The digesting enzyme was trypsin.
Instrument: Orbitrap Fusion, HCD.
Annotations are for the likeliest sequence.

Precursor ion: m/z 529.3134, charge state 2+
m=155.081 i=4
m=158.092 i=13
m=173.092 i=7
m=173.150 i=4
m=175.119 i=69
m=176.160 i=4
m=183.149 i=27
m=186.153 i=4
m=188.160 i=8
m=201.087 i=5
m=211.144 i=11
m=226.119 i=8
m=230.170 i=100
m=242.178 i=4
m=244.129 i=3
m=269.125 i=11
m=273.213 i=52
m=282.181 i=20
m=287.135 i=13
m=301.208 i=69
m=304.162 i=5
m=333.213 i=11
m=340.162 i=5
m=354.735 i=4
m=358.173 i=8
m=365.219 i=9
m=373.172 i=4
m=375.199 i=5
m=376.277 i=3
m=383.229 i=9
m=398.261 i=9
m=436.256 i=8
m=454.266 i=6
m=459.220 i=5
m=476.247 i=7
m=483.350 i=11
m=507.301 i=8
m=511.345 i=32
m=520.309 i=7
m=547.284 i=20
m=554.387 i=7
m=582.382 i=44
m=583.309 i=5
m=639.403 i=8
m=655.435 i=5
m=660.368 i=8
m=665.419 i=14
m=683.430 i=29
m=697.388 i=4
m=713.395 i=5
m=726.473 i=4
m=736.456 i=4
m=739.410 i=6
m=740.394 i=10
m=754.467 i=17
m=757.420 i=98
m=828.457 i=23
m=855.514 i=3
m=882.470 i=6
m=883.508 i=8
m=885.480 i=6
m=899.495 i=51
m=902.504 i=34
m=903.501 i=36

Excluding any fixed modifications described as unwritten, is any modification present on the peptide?
Yes. What should be reported: a TMT 6/10/11-plex tag on the N-terminus.

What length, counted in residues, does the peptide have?
8 residues.

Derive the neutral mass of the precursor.
A neutral mass of 1056.612 Da follows from (m/z − 1.00728) × 2.

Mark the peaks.
* 175.119 = y1 +R
* 304.162 = y2 +E
* 375.199 = y3 +A
* 476.247 = y4 +T
* 547.284 = y5 +A
* 660.368 = y6 +I
* 757.420 = y7 +P
* 301.208 = b1 +[+229.1629]-A
* 398.261 = b2 +P
* 511.345 = b3 +I
* 582.382 = b4 +A
* 683.430 = b5 +T
* 754.467 = b6 +A
* 883.508 = b7 +E
* 158.092 = y1-NH3
* 287.135 = y2-NH3
* 358.173 = y3-NH3
* 459.220 = y4-NH3
* 739.410 = y7-H2O
* 740.394 = y7-NH3
* 665.419 = b5-H2O
* 736.456 = b6-H2O
* 273.213 = a1
* 483.350 = a3
* 554.387 = a4
* 655.435 = a5
* 726.473 = a6
* 855.514 = a7
* 520.309 = parent-H2O^2
* 155.081 = int(AT-H2O)
* 173.092 = int(AT)
* 183.149 = int(PI-CO)
* 201.087 = int(AE)
* 211.144 = int(PI)
* 226.119 = int(ATA-H2O)
* 244.129 = int(ATA)
* 282.181 = int(PIA)
* 373.172 = int(ATAE)
* 383.229 = int(PIAT)
* 454.266 = int(PIATA)
* 583.309 = int(PIATAE)
* 230.170 = whole tag

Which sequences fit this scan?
{"[+229.1629]-APIATAER": "very strong"}